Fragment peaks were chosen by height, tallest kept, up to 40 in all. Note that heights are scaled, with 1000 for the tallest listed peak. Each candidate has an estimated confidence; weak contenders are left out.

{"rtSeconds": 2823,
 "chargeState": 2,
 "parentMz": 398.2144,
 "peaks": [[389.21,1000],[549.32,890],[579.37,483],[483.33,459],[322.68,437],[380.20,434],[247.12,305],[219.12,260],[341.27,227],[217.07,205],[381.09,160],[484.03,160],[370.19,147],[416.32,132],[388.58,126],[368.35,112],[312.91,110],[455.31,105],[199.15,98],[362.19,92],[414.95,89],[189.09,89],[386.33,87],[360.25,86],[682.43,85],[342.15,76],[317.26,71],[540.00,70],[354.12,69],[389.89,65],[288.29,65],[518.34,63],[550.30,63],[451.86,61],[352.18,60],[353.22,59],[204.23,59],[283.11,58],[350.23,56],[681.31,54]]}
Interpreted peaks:
204.23 → y2 +GK
317.26 → y3 +L
416.32 → y4 +V
579.37 → y5 +Y
217.07 → b2 +DT
380.20 → b3 +Y
199.15 → b2-H2O
362.19 → b3-H2O
189.09 → a2
352.18 → a3
389.21 → p-H2O++
381.09 → b3 isotope
Best candidate: DTYVLGK, probability 0.98
Modifications: none
Share of listed intensity explained: 39%
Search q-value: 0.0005
Taxon: Myxococcus xanthus
Precursor neutral mass: 794.414 Da

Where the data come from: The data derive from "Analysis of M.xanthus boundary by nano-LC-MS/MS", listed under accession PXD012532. Sample from Myxococcus xanthus DK 1622. Recorded for this sample: strain: DK1622; material: colony cells from interaction zone; medium: CTT agar (1.5%); pairing: wild type with wild type (non-boundary); genotype: wild type. Protease for the digest: trypsin. The instrument was LTQ Orbitrap Velos, and the fragmentation method was CID. Low-resolution MS/MS; allow 0.5 m/z on fragment masses.